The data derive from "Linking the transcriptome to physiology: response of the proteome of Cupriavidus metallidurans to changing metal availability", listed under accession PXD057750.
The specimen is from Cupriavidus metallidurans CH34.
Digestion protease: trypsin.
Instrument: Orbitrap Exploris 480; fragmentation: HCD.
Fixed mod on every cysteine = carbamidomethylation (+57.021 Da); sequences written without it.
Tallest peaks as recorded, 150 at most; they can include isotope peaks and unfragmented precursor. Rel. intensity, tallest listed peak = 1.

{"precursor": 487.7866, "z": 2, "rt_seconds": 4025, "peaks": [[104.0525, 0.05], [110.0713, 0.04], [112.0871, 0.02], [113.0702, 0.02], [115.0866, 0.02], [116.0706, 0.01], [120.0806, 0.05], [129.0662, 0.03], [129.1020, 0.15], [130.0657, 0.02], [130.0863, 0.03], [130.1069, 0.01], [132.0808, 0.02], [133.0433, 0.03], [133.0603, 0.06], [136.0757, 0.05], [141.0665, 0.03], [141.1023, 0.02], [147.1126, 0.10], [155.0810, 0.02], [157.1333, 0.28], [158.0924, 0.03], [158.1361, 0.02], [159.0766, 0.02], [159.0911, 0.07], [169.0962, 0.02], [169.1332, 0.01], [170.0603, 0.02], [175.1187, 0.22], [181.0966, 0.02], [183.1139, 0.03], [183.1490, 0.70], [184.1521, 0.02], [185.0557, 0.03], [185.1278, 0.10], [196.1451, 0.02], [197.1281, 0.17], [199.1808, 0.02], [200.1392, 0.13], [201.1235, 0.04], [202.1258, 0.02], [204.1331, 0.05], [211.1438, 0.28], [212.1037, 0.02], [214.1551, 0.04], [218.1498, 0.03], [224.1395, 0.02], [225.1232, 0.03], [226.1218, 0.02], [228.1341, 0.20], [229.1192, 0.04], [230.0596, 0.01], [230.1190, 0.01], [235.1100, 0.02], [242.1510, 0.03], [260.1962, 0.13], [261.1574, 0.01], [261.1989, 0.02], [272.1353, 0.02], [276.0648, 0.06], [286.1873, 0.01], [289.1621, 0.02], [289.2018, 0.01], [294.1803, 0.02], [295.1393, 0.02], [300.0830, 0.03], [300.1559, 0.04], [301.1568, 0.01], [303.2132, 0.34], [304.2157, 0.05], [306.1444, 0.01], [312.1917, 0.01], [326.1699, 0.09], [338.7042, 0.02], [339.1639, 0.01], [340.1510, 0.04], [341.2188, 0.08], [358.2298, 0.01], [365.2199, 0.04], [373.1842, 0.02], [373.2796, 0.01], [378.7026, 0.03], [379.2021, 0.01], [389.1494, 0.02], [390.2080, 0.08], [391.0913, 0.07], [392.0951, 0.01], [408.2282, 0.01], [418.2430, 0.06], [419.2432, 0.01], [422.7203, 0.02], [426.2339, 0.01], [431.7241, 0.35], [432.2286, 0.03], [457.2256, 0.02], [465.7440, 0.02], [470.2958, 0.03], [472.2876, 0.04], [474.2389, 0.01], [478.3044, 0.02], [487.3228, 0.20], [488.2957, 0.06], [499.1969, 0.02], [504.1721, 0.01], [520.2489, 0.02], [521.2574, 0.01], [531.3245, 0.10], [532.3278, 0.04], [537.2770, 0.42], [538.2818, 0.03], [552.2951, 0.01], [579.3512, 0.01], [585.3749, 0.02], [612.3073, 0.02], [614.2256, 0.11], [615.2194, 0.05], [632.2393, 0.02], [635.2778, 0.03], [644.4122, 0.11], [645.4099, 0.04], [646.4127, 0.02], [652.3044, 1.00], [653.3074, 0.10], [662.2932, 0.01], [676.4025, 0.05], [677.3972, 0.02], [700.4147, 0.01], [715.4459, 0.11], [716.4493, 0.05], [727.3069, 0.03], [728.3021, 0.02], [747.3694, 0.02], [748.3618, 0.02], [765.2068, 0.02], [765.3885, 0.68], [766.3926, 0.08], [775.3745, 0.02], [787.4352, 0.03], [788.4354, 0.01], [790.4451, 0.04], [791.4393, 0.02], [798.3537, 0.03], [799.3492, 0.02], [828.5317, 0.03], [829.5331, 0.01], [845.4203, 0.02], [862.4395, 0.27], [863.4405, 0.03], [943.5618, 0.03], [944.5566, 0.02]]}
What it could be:
* AINPTLFAK, 0.85
Calculated mass: 973.5597 Da; Share of listed intensity explained: 11%; Bond coverage: 7 of 8; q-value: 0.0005; Species: Cupriavidus metallidurans; Order taken from the database: A1-I2
Identified fragments:
  157.1333 a2
  129.1020 y1-18
  200.1392 y2-18
  147.1126 y1
  185.1278 b2
  676.4025 y6
  120.0806 immonium F
  201.1235 y2-17
  365.2199 y3
  790.4451 y7
  130.0863 y1-17
  218.1498 y2
  478.3044 y4
  338.7042 y6(2+)
  158.1361 a2 isotope
  579.3512 y5
  130.1069 y1-18 isotope